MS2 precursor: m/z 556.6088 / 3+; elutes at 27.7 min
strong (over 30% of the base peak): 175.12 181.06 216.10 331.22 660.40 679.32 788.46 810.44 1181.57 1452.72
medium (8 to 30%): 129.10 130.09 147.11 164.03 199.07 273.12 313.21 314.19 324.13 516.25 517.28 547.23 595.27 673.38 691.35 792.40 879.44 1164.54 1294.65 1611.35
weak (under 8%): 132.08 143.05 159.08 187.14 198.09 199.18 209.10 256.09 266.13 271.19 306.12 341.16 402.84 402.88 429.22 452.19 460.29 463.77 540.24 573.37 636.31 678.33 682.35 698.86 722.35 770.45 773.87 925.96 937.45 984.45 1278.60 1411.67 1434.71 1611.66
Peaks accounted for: 175.12 is y1 +R, 331.22 is y2 +R, 1181.57 is y10, 1294.65 is y11 +L, 1452.72 is y13 +GT, 216.10 is b2 +SQ, 273.12 is b3 +G, 313.21 is y2-H2O, 314.19 is y2-NH3, 429.22 is y3-NH3, 516.25 is y4-NH3, 678.33 is y5-H2O, 679.32 is y5-NH3, 792.40 is y6-NH3, 879.44 is y7-NH3, 1164.54 is y10-NH3, 1434.71 is y13-H2O, 198.09 is b2-H2O, 199.07 is b2-NH3, 256.09 is b3-NH3, 159.08 is int GT
Candidate: SQGTLGNNSIYSDRR
Estimated confidence: 0.90
Competing matches: nothing close
Modifications: none; Calculated mass: 1666.8023 Da; Bonds covered: 6 of 14; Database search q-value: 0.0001; From protein: DUF3800 domain-containing protein (G4LX23); Neutral mass: 1666.805 Da; Order taken from the database: S1-Q2, G6-D13
Likely co-fragmented peptide: DWHRPC(+57.02)LK, charge 2, m/z 556.28; its peaks: 147.11 is y1, 517.28 is y4, 595.27 is b4, 673.38 is y5, 810.44 is y6

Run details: Organism: Schistosoma mansoni. Recorded for this sample: material: esophageal fragment; time: adult, 45 days after mouse infection. Digestion enzyme: trypsin.